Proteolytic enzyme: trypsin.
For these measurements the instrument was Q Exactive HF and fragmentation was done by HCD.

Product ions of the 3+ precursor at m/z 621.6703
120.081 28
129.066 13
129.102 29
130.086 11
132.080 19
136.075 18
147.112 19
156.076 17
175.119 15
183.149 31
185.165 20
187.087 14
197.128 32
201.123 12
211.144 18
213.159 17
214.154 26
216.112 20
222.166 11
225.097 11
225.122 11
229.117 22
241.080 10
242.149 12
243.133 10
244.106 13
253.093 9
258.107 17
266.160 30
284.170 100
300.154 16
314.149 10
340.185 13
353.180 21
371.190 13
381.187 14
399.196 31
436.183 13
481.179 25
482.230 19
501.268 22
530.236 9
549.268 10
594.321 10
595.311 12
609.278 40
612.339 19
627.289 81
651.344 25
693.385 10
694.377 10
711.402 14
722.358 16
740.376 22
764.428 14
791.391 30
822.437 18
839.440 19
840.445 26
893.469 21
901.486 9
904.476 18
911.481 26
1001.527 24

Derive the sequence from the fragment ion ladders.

Converting the precursor at m/z 621.6703 (3+) to neutral mass gives 1861.989 Da.

y ions in order from the C-terminus, measured from water plus a proton (19.018):
y1 147.112: +128.094 = K
y2 284.170: +137.058 = H
y3 399.196: +115.026 = possibly D
y4 530.236: +131.040 = M
y5 627.289: +97.053 = P
y6 740.376: +113.087 = L/I
y7 839.440: +99.064 = V
From the end of the y ladder to the whole peptide (MH+): 1023.56 = a gap (residues unknown)

With a proton (1.007) as the starting point, the b ladder from the N-terminus reads:
b2 242.149: +241.142 = a mass that would fit L/I + Q
b? 612.339: +370.190 = a gap (residues unknown)
b? 711.402: +99.063 = V
b? 840.445: +129.043 = E
b? 911.481: +71.036 = A

Joining the ladders at b 911.481 and y 839.440: 113.08 = L/I

These singly charged ions give only part of the sequence: <gap 241.142><gap 370.190>VEALVLPM<gap 115.026>HK. L = Leu or Ile.

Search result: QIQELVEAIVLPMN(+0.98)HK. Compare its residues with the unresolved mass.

The gap of 241.142 is QI, calculated 241.143.
The gap of 370.190 is QEL, calculated 370.185.
The gap of 115.026 is N(+0.98), calculated 115.027.
The whole peptide comes to 1861.997 Da, against 1861.989 measured.

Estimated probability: 99%
Ions assigned:
- 147.112: y1
- 284.170: y2
- 399.196: y3
- 530.236: y4
- 627.289: y5
- 314.149: y5^2
- 740.376: y6
- 839.440: y7
- 242.149: b2
- 612.339: b5
- 711.402: b6
- 840.445: b7
- 911.481: b8
- 129.102: y1-H2O
- 130.086: y1-NH3
- 266.160: y2-H2O
- 381.187: y3-H2O
- 225.122: b2-NH3
- 353.180: b3-NH3
- 482.230: b4-NH3
- 594.321: b5-H2O
- 595.311: b5-NH3
- 693.385: b6-H2O
- 694.377: b6-NH3
- 822.437: b7-H2O
- 893.469: b8-H2O
- 214.154: a2
- 183.149: internal LP-CO
- 185.165: internal LV-CO
- 201.123: internal VE-CO
- 211.144: internal LP
- 213.159: internal LV
- 225.097: internal N(+0.98)H-CO
- 229.117: internal VE
- 243.133: internal EL
- 253.093: internal N(+0.98)H
- 258.107: internal QE
- 300.154: internal VEA
- 371.190: internal IQE